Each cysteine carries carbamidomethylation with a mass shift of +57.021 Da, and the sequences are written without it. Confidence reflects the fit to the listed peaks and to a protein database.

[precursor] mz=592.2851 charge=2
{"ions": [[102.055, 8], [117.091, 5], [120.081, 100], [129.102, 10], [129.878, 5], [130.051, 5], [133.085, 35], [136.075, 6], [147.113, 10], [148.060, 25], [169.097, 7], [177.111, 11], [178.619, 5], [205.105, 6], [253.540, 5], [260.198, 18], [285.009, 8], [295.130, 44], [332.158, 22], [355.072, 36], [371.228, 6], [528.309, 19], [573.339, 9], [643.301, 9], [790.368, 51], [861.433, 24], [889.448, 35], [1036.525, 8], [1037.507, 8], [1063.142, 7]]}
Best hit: ERDELFVFE [strong]
Modifications: none; Calculated mass: 1182.5557 Da; Matched intensity: 54%; Backbone bonds with an ion: 4 of 8; From protein: Phosphoenolpyruvate carboxykinase (ATP) (pckA, P54418); Termini: one end was not made by the enzyme; Stretches of unproven order: E1-L5
Fragment assignments:
- F immonium, 120.081
- b6, 790.368
- y2, 295.130
- b7, 889.448
- y1, 148.060
- b5, 643.301
- b8, 1036.525
- a1, 102.055
- y8-NH3, 1037.507
- y1-H2O, 130.051

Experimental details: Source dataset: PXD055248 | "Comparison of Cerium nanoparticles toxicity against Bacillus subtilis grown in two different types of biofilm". Sample species: Bacillus subtilis. Sample details: strain: NCIB3610. Digestion: trypsin. Acquired on Q Exactive.